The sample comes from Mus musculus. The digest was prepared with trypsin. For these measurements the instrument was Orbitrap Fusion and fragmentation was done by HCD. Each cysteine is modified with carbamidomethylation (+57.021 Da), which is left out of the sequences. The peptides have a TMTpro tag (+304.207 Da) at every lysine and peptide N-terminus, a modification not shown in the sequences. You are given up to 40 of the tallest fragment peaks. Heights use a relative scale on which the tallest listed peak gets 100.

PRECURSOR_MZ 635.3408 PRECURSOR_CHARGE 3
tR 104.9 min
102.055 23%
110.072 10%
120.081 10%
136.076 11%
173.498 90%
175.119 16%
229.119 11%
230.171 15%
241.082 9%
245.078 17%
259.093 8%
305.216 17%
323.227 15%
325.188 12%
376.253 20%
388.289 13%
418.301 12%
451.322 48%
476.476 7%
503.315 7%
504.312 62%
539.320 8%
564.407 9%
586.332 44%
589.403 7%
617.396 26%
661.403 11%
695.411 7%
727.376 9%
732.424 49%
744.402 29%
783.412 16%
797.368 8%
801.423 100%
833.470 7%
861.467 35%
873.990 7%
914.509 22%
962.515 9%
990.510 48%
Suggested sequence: AQLDEELGGTPVQSR (high)
Formula: C74[13C]7H135N21[15N]2O29
Precursor error: +1.8 ppm
Bonds covered: 10 of 14
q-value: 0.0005
Protein: Gelsolin (Gsn, P13020)
Residues: 509-523
Peak assignments: {"175.119": "y(1)", "586.332": "y(5)", "744.402": "y(7)", "801.423": "y(8)", "914.509": "y(9)", "376.253": "b(1)", "504.312": "b(2)", "617.396": "b(3)", "732.424": "b(4)", "861.467": "b(5)", "990.510": "b(6)", "727.376": "y(7)-NH3", "783.412": "y(8)-H2O", "589.403": "a(3)", "833.470": "a(5)", "962.515": "a(6)", "229.119": "internal-LD", "241.082": "internal-EE-H2O", "245.078": "internal-DE", "259.093": "internal-EE", "325.188": "internal-PVQ", "102.055": "imm E", "305.216": "cleaved tag"}